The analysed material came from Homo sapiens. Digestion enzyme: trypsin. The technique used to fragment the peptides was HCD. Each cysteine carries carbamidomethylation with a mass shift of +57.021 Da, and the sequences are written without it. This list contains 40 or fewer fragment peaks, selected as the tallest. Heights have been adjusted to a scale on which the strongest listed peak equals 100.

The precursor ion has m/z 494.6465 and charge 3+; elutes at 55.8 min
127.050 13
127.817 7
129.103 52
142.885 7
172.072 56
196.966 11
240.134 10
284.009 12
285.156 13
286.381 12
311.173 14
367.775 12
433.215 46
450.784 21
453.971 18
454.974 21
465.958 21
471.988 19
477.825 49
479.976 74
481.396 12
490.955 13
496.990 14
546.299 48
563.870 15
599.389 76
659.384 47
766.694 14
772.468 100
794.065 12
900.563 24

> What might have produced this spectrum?
GNLALLKLLLNSGR
Confidence in the match: almost certain

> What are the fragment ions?
  172.072 b2
  285.156 b3
  433.215 y4
  450.784 y8²⁺
  546.299 y5
  563.870 y10²⁺
  599.389 y11²⁺
  659.384 y6
  772.468 y7
  900.563 y8

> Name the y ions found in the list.
y4, y5, y6, y7, y8, y10 and y11.

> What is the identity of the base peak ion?
The peak at m/z 772.468 comes from y7, that is, the last 7 residues (LLLNSGR), charge 1+.

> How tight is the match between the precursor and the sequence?
The error is +5.9 ppm relative to the theoretical m/z of 494.6436.